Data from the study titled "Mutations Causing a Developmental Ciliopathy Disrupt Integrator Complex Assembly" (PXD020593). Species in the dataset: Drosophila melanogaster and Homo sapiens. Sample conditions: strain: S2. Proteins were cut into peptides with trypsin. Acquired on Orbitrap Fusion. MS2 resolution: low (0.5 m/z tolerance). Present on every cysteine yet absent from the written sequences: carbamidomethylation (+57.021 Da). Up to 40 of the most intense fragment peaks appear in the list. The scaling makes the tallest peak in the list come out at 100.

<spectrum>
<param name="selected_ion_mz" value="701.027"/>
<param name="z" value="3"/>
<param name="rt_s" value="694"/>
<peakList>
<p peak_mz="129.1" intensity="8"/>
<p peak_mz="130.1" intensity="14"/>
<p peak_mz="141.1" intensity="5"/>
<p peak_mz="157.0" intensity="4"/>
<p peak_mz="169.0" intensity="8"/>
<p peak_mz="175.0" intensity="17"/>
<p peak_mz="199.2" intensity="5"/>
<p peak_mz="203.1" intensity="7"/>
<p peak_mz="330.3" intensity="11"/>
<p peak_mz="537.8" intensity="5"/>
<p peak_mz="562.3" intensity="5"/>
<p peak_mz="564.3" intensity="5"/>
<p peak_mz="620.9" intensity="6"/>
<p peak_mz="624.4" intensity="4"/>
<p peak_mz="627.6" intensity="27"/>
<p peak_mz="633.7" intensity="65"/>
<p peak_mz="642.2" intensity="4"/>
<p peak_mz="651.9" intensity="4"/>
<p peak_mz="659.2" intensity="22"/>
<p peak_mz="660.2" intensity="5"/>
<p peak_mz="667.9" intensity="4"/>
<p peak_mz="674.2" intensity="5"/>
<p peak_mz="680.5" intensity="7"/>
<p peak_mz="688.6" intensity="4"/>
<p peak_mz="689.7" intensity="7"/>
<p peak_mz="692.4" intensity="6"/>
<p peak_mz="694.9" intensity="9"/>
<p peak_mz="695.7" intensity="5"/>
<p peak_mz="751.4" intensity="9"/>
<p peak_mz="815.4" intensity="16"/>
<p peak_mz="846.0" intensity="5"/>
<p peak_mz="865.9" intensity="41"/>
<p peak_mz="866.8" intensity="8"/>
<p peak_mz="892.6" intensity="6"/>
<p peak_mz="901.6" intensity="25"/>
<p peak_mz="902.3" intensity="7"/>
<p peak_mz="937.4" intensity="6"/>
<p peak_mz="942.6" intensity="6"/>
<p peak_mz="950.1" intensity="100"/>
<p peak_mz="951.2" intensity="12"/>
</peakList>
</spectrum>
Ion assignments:
y18++ 950.1
y18+++ 633.7
y16++ 865.9
y18-H2O+++ 627.6
y17++ 901.6
y6 659.2
y1 175.0
y15++ 815.4
y6++ 330.3
y14++ 751.4
b2 203.1
y6 isotope 660.2
y1-H2O 157.0
Interpretation: TTPATQNSRPSSTIPQSTAR
Certainty: strong, 90%
Matched intensity: 67% | Cleavages seen: 7 of 19 | Precursor neutral mass: 2100.059 Da